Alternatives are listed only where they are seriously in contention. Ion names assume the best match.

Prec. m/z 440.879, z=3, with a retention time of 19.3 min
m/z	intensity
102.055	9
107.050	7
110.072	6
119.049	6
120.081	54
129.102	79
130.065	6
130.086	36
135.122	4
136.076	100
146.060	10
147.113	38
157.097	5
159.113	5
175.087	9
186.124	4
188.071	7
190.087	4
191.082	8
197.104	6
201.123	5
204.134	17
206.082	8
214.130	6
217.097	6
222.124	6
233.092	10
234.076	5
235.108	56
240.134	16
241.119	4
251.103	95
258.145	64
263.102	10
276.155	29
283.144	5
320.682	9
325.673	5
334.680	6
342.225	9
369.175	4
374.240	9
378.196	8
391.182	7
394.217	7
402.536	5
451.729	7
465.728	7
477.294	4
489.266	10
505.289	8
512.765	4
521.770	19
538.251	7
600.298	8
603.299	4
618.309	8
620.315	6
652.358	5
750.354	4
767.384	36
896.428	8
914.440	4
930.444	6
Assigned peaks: 102.055 immonium E, 120.081 immonium F, 129.102 y1-H2O+, 130.086 y1-NH3+, 136.076 immonium Y, 147.113 y1+, 214.130 GR internal, 235.108 FD-CO internal, 251.103 a2+, 258.145 y2-H2O+, 263.102 FD internal, 276.155 y2+, 342.225 GRK internal, 391.182 y3+, 402.536 y9+++, 465.728 b7++, 505.289 YGRK internal, 512.765 y8-H2O++, 521.770 y8++, 538.251 y4+, 603.299 y9++, 620.315 b5+, 930.444 b7+
First choice: DYGRKYFDEK
Match confidence: 99%
Molecular formula: C60H85N15O19; Backbone bonds with an ion: 7 of 9; Observed mass: 1319.615 Da

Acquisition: Origin (species): Mus musculus. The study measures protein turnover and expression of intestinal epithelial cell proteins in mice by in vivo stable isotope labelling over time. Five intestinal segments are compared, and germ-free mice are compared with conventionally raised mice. Experimental condition: fraction: SAX fraction pH 3. Protease for the digest: trypsin. MS2 fragmentation method: HCD.